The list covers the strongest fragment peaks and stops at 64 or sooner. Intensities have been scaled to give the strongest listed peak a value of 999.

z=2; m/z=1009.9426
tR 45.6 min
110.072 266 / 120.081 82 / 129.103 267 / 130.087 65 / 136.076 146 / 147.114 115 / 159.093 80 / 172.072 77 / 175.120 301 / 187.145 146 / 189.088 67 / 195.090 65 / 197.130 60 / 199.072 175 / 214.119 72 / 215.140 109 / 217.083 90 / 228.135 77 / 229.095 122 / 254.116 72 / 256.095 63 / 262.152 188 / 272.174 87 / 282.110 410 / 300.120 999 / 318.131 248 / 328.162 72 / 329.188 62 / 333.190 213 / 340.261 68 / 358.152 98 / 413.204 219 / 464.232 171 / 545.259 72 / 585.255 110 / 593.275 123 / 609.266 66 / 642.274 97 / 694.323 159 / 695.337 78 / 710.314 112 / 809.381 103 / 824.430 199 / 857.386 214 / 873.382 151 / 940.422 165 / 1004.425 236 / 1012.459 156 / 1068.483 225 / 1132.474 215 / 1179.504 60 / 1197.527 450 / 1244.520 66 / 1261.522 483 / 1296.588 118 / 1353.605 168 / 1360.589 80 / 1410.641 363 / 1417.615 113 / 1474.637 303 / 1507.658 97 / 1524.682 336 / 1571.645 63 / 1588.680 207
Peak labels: imm Y (136.08), NG internal (172.07), y1 (175.12), TL-28 internal (187.15), a2 (189.09), TL-18 internal (197.13), b2-18 (199.07), GGV internal (214.12), TL internal (215.14), b2 (217.08), LN internal (228.14), NGG internal (229.10), y2 (262.15), b3-18 (300.12), b3 (318.13), NGGV internal (328.16), y3 (333.19), b4-18 (413.20), y4 (464.23), b5 (545.26), b6-17 (585.26), y5 (593.28), b7-17 (642.27), y6 (694.32), y7 (857.39), y8-64 (940.42), y8 (1004.43), y9-64 (1068.48), y9 (1132.47), y10-64 (1197.53), y10 (1261.52), y11-64 (1296.59), y11 (1360.59), y13-64 (1410.64), y12 (1417.62), y13 (1474.64), y14-64 (1524.68), y14-17 (1571.65), y14 (1588.68)
Candidate: DTTLNGGVEQM[Oxidation]YTEMASR - high, 99%
Formula: C81H131N23O33S2; Calculated mass: 2017.8721 Da; Precursor mass error: -0.7 ppm; Explained intensity: 72%; Measured neutral mass: 2017.871 Da; Order taken from the database: D1-T2

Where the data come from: Digestion enzyme: trypsin. Frag. method: HCD.